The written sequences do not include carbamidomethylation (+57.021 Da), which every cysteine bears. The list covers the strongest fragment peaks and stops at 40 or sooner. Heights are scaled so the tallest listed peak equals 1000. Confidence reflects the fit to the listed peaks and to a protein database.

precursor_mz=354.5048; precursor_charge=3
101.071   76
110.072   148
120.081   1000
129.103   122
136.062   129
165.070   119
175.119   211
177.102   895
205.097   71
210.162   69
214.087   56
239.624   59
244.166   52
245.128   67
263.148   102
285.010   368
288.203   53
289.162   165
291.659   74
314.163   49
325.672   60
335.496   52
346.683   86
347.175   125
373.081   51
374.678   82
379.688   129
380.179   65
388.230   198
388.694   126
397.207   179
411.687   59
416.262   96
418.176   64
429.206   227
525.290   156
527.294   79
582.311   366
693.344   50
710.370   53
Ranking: {"GFM[Oxidation]QGHVNR": 0.99}
PTMs: oxidation on M3 | Mass error: +5.0 ppm | Bonds covered: 8 of 8 | Source protein: ATP-dependent DNA/RNA helicase DHX36 (Dhx36, Q8VHK9) | Location: 414-422 | Protein's organism: Mus musculus
Fragment matches:
101.07  immonium Q
110.07  immonium H
120.08  immonium F
175.12  y(1)
177.10  a(2)
205.10  b(2)
263.15  y(4)^2
289.16  y(2)
291.66  y(5)^2
335.50  y(8)^3
347.18  y(6)-NH3^2
388.23  y(3)
397.21  y(7)-CH4SO^2
429.21  y(7)^2
525.29  y(4)
582.31  y(5)
693.34  y(6)-NH3
710.37  y(6)

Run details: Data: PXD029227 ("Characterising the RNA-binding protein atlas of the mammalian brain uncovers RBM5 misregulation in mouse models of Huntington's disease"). Sampled organism(s): Mus musculus. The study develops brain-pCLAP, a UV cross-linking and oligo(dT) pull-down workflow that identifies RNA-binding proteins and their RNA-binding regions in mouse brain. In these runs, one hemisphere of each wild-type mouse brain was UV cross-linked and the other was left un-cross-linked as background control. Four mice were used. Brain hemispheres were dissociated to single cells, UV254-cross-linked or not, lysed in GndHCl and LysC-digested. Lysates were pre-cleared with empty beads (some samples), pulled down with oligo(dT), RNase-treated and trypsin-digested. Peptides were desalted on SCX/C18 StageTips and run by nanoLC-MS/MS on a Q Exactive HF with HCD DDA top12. Digested with trypsin. Frag. method: HCD.